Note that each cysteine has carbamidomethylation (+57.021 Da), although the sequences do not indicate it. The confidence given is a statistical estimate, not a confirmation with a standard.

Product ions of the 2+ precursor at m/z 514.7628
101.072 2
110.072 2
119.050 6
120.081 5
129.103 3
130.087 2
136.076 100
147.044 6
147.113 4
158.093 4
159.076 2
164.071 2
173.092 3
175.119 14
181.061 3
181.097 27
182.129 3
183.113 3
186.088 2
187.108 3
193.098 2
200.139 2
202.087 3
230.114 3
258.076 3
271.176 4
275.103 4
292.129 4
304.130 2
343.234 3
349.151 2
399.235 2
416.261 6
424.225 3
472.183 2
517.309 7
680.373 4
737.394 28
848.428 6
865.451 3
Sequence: YQGYTGALR
Conf.: confident
Precursor error: +2.3 ppm
Intensity explained: 70%
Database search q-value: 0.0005
Residues the ladder does not order: G6-L8
Annotated peaks: 175.119 y1 +R, 416.261 y4 +GAL, 517.309 y5 +T, 680.373 y6 +Y, 737.394 y7 +G, 865.451 y8 +Q, 292.129 b2 +YQ, 349.151 b3 +G, 158.093 y1-NH3, 271.176 y2-NH3, 399.235 y4-NH3, 848.428 y8-NH3, 424.225 y8-H2O(2+), 275.103 b2-NH3, 159.076 int(TG), 186.088 int(QG), 230.114 int(TGA), 101.072 imm(Q), 136.076 imm(Y)

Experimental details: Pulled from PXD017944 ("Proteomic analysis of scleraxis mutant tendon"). The sample was obtained from Mus musculus. The protease used was trypsin. The experiment used Q Exactive as its mass spectrometer.